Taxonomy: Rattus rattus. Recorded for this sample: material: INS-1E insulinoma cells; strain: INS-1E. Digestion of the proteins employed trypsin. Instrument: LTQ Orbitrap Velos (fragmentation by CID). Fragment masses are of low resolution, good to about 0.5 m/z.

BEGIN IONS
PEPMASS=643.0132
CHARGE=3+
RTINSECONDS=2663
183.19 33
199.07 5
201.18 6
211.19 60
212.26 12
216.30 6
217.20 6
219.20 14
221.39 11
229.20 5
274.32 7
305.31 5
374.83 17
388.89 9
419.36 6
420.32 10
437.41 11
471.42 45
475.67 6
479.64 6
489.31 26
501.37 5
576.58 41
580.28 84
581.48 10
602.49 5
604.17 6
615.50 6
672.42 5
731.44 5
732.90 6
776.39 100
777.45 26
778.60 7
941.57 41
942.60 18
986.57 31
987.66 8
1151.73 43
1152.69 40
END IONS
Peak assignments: 274.32 y2 +VR; 615.50 y5 +DLL; 672.42 y6 +G; 941.57 y9 +PGD; 471.42 y9++; 1151.73 y11 +PL; 576.58 y11++; 420.32 b1 +(+304.21)-D; 580.28 b2 +C(+57.02); 776.39 b4 +PV; 388.89 b4++; 437.41 b5++ +P; 986.57 b6 +L; 777.45 b4 isotope; 942.60 y9 isotope; 987.66 b6 isotope
Peptide call: (+304.21)-DC(+57.02)PVPLPGDGDLLVR
Est. probability: 0.99
Monoisotopic mass: 1926.0188 Da
Error: -0.5 ppm
Matched intensity: 61%
Bond coverage: 8 of 14
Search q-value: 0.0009
Protein: 15-oxoprostaglandin 13-reductase (Ptgr3, D4A264)
Neutral mass: 1926.018 Da
Residues the ladder does not order: P3-V4, P7-D9, D11-L13, V14-R15